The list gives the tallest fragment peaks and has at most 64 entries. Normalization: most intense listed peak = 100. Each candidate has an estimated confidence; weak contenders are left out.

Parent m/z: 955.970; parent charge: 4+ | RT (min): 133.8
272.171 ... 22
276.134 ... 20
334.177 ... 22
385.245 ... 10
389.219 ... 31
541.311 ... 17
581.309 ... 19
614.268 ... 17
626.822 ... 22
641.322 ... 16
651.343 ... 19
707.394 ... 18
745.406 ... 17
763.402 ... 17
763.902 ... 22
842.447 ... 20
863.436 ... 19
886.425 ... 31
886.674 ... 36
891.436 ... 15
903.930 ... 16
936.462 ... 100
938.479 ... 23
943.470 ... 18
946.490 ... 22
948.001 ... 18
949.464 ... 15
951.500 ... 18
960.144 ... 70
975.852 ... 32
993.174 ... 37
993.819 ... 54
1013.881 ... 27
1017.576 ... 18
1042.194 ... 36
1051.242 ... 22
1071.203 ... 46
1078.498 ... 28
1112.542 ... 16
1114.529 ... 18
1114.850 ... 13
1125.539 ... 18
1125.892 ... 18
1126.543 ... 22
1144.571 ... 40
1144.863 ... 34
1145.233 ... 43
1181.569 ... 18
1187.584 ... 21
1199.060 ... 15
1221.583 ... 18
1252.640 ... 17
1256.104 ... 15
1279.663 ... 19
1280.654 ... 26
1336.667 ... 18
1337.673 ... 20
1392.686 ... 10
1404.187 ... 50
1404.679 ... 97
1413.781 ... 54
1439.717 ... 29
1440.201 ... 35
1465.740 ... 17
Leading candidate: IFQGYSFVAPSILFDHNNAVMTDGLEAPGAGDRPGR via the M+1 peak (moderate); IFQ(+0.98)GYSFVAPSILFDHNNAVMTDGLEAPGAGDRPGR (very low); IFQGYSFVAPSILFDHN(+0.98)NAVMTDGLEAPGAGDRPGR (very low); IFQGYSFVAPSILFDHNN(+0.98)AVMTDGLEAPGAGDRPGR (very low)
Organism: Homo sapiens
Peak identities for the first candidate:
m/z 334.177: int. SFV
m/z 389.219: b3
m/z 626.822: y13^2
m/z 936.462: y27^3
m/z 960.144: y28^3
m/z 993.174: y29^3
m/z 1042.194: y30^3
m/z 1071.203: y31^3
m/z 1125.539: y22^2
m/z 1144.571: y33^3
m/z 1199.060: y23^2
m/z 1252.640: y13
m/z 1404.187: y27^2
m/z 1404.679: y27^2 isotope
m/z 1439.717: y28^2

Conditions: The sample was obtained from Homo sapiens. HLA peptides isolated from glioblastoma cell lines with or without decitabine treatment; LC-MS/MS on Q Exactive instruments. The sample: material: glioblastoma cell line cells. Precursors were fragmented using HCD.